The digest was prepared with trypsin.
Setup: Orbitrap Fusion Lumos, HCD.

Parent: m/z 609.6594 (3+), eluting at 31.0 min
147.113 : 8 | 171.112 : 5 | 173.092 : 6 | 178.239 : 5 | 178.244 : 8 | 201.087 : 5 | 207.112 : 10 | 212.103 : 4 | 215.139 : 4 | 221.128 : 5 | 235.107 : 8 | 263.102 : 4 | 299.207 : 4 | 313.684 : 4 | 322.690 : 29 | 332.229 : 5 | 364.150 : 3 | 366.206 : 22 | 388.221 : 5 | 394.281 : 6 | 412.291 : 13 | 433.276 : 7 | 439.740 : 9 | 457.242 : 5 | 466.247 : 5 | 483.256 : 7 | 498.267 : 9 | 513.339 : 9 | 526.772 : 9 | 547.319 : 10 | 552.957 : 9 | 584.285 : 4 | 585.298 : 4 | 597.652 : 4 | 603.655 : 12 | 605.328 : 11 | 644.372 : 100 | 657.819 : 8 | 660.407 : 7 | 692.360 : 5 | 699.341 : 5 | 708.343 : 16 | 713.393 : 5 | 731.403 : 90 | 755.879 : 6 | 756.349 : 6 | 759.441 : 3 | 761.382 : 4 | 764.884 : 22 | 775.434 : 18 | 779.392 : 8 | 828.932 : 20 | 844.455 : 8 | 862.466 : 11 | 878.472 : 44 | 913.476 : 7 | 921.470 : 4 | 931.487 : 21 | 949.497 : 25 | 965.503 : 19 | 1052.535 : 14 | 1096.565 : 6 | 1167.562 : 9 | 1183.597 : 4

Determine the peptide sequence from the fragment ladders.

The precursor m/z of 609.6594 at charge 3+ translates to a neutral mass of 1825.956 Da.

For the y series, read from the C-terminus and start from water plus a proton (19.018):
y1 147.113: +128.095 = K
y3 332.229: +185.116 = a gap consistent with G + K
y4 433.276: +101.047 = T
y5 547.319: +114.043 = N
y6 644.372: +97.053 = P
y7 731.403: +87.031 = S
y8 878.472: +147.069 = F
y9 965.503: +87.031 = S
y10 1052.535: +87.032 = S
y11 1167.562: +115.027 = D
How far from the last y ion to MH+? 659.40 = a stretch that the mass alone does not identify

Reading the b ions from the N-terminus, with a proton (1.007) as the start:
b2 171.112: +170.105 = a gap consistent with A + V, or G + L/I
b3 299.207: +128.095 = K
b4 412.291: +113.084 = L/I
b5 513.339: +101.048 = T
b6 660.407: +147.068 = F
b7 775.434: +115.027 = D
b8 862.466: +87.032 = S
b9 949.497: +87.031 = S
b10 1096.565: +147.068 = F
b11 1183.597: +87.032 = S

These singly charged ions give only part of the sequence: <gap 170.105>KLTFDSSFSPNT<gap 185.116>K. L stands for leucine or isoleucine, which have the same mass.

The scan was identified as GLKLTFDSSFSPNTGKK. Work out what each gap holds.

Gap 170.105 -> GL (170.106)
Gap 185.116 -> GK (185.116)
Peptide mass: 1825.957 Da (calculated).

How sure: near certain
Interpreted peaks: 147.113 is y1, 171.112 is b2, 207.112 is internal SF-28, 212.103 is internal PN, 215.139 is internal LT, 235.107 is internal SF, 263.102 is internal FD, 299.207 is b3, 313.684 is y6-18^2+, 322.690 is y6^2+, 332.229 is y3, 364.150 is internal TFD, 366.206 is y7^2+, 388.221 is b7^2+, 394.281 is b4-18, 412.291 is b4, 433.276 is y4, 439.740 is y8^2+, 466.247 is b9-18^2+, 483.256 is y9^2+, 498.267 is internal PNTGK, 513.339 is b5, 526.772 is y10^2+, 547.319 is y5, 552.957 is y15^3+, 584.285 is y11^2+, 603.655 is prec-18^3+, 644.372 is y6, 657.819 is y12^2+, 660.407 is b6, 699.341 is y13-18^2+, 708.343 is y13^2+, 713.393 is y7-18, 731.403 is y7, 755.879 is y14-18^2+, 764.884 is y14^2+, 775.434 is b7, 828.932 is y15^2+, 844.455 is b8-18, 862.466 is b8, 878.472 is y8, 931.487 is b9-18, 949.497 is b9, 965.503 is y9, 1052.535 is y10, 1096.565 is b10, 1167.562 is y11, 1183.597 is b11